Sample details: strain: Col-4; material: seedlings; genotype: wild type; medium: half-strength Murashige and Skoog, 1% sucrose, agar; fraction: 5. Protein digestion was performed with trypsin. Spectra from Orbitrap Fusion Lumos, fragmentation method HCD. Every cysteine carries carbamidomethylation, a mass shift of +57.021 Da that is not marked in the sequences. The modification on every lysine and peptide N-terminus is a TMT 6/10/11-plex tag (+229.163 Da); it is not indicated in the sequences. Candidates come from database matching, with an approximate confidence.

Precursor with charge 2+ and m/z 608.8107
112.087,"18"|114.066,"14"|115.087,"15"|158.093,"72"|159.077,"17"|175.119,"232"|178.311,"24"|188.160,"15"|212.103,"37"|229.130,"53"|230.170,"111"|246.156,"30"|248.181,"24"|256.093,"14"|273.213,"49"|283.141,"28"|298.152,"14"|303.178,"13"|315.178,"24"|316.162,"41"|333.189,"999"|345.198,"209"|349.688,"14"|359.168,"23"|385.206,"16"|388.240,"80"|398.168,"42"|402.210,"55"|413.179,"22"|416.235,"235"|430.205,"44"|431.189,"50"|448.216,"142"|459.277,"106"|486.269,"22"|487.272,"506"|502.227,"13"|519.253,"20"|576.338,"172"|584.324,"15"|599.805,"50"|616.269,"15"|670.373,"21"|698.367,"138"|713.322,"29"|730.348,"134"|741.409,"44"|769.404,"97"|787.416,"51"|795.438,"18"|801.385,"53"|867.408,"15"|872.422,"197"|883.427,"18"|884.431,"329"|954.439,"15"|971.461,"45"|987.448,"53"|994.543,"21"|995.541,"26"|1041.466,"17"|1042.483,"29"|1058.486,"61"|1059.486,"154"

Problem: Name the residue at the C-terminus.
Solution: The residue is arginine (R).

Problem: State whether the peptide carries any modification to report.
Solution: Yes, it has deamidation on N7.

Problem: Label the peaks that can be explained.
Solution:
y1 175.119
y2 246.156
y3 333.189
y4 448.216
y5 519.253
y7 730.348
y8 801.385
y9 872.422
b1 345.198
b2 416.235
b3 487.272
b4 584.324
b5 698.367
b6 769.404
b7 884.431
b8 971.461
y1-NH3 158.093
y2-NH3 229.130
y3-H2O 315.178
y3-NH3 316.162
y4-H2O 430.205
y4-NH3 431.189
y5-NH3 502.227
y6-NH3 616.269
y7-NH3 713.322
b7-NH3 867.408
b8-NH3 954.439
a2 388.240
a3 459.277
a5 670.373
a6 741.409
parent-H2O++ 599.805
internal-SA 159.077
internal-PN 212.103
internal-APN 283.141
internal-PNAN(+0.98) 398.168
immonium R-NH3 112.087
tag ion 230.170

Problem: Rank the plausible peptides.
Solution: DAAPNAN(+0.98)SAR
Chance of being right: 0.99

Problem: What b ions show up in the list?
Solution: b1, b2, b3, b4, b5, b6, b7 and b8.

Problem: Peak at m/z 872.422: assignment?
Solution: m/z 872.422 is due to y9, that is, the last 9 residues (AAPNANSAR), charge 1+.